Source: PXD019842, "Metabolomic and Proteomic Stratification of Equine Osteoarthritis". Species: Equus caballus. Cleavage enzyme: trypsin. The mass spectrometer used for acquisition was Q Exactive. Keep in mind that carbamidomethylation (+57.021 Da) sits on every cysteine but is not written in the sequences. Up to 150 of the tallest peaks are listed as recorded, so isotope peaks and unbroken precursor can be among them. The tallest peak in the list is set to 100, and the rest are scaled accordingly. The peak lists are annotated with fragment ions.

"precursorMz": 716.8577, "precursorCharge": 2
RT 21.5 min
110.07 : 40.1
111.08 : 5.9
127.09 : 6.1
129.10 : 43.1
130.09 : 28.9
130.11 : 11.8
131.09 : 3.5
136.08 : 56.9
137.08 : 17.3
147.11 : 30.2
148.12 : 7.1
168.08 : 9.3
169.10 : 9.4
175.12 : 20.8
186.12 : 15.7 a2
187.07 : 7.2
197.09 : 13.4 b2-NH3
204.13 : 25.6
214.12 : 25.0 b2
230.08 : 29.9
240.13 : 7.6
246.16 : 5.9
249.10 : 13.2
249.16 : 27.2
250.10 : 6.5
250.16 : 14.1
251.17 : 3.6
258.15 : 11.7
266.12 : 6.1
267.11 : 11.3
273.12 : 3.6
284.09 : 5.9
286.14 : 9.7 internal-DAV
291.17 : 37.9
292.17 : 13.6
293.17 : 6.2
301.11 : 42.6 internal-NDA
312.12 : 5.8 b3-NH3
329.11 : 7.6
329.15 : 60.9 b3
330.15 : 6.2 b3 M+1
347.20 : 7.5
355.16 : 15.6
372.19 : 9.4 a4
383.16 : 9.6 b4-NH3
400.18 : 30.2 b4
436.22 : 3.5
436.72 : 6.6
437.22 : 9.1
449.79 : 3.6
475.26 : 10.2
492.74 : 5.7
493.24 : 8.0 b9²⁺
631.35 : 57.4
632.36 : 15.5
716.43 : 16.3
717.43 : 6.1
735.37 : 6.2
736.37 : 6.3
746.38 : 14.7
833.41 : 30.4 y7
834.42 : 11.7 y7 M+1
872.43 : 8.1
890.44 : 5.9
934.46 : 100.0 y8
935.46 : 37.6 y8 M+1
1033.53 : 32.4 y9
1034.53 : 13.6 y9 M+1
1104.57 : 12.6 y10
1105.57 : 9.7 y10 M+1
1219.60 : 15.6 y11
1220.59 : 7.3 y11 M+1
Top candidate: VNDAVTNDRVQTT
Conf.: 99%
Runners-up: none
Calculated mass: 1431.6954 Da | Precursor error: +3.8 ppm